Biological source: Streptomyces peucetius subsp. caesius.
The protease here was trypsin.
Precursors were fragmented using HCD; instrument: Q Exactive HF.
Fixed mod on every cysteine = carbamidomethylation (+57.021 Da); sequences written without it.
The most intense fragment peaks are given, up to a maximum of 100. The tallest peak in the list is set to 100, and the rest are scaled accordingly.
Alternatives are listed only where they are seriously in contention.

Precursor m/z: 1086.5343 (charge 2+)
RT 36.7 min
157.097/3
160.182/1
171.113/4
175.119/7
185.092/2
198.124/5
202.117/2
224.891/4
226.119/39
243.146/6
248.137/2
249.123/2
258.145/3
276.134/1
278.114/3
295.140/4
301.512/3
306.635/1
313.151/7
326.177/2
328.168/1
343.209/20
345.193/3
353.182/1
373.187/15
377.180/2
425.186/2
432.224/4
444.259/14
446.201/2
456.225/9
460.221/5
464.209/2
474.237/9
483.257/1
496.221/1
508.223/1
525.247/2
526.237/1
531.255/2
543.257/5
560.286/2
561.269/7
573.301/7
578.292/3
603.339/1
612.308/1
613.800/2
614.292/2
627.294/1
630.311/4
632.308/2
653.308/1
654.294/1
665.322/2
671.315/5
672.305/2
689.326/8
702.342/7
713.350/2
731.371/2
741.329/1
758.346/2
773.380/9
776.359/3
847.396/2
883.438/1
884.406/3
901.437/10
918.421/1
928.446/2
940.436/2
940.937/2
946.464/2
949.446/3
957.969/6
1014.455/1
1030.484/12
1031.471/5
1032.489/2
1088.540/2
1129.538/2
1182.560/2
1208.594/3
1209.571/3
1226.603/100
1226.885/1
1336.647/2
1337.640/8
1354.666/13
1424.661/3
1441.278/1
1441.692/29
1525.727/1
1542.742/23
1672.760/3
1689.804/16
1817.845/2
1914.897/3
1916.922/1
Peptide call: AVSPQFTSQPVEQAEETPAR
How sure: confident
Modified residues: none; Chemical formula: C93H146N26O34; Theoretical neutral mass: 2171.0495 Da; Error: +2.1 ppm; Intensity explained: 76%; Cleavages seen: 15 of 19; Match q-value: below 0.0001
Interpreted peaks: int(SP-CO) = 157.10, b2+ = 171.11, y1+ = 175.12, int(SP) = 185.09, int(PQ-CO) = 198.12, int(PQ) = 226.12, int(FT) = 249.12, b3+ = 258.15, int(QF) = 276.13, int(SPQ-H2O) = 295.14, int(SPQ) = 313.15, y3+ = 343.21, int(PQF) = 373.19, int(QFT) = 377.18, y4+ = 444.26, int(SPQF) = 460.22, int(PQFT) = 474.24, b5+ = 483.26, int(PQFTS) = 561.27, y5+ = 573.30, b6-H2O+ = 612.31, y11++ = 613.80, int(PQFTSQ) = 689.33, y6+ = 702.34, b7+ = 731.37, y7+ = 773.38, y8-NH3+ = 884.41, y8+ = 901.44, b9-H2O+ = 928.45, b9+ = 946.46, y17-NH3++ = 949.45, y17++ = 957.97, y9+ = 1030.48, y11-H2O+ = 1208.59, y11-NH3+ = 1209.57, y11+ = 1226.60, y12-H2O+ = 1336.65, y12-NH3+ = 1337.64, y12+ = 1354.67, y13-NH3+ = 1424.66, y13+ = 1441.69, y14-NH3+ = 1525.73, y14+ = 1542.74, y15+ = 1689.80